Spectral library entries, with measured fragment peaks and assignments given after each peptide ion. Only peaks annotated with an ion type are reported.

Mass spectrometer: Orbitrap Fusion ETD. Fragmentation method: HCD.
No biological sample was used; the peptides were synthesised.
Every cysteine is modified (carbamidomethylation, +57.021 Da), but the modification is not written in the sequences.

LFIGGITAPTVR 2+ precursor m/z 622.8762
120.082 18 imm. F
143.119 2 int(IG-CO)
171.114 3 int(IG)
173.130 2 int(TV-CO)
175.120 5 y1
183.114 1 int(TV-H2O)
201.125 2 int(TV)
228.136 7 int(IGG)
233.166 60 a2
261.161 55 b2
318.183 3 int(FIG)
341.221 4 int(IGGI)
374.248 2 b3
375.204 6 int(FIGG)
431.271 2 b4
455.264 5 y4-NH3
460.294 5 a5
472.291 16 y4
488.291 5 b5
492.800 1 y10++
526.303 1 y5-NH3
543.329 15 y5
644.376 55 y6
757.465 9 y7
814.484 26 y8
853.493 1 y9-H2O
871.505 100 y9
984.590 47 y10
1131.651 3 y11
How sure: almost certain, 99%

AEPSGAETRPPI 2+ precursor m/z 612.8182
102.056 3 imm. E
157.098 10 int(PS-CO)
167.082 2 int(PS-H2O)
173.093 16 a2
185.093 15 int(PS)
201.088 11 b2
224.104 4 int(PSG-H2O)
242.115 6 int(PSG)
313.152 9 int(PSGA)
414.201 2 a5
424.181 3 b5-H2O
442.196 8 b5
465.285 3 y4-NH3
482.311 33 y4
503.773 10 y10-H2O++
512.778 100 y10++
543.245 5 int(PSGAET)
583.359 24 y5
694.392 3 y6-H2O
712.403 20 y6
783.439 9 y7
840.463 44 y8
909.487 5 y9-H2O
927.494 47 y9
1006.536 2 y10-H2O
1024.550 34 y10
How sure: almost certain, 98%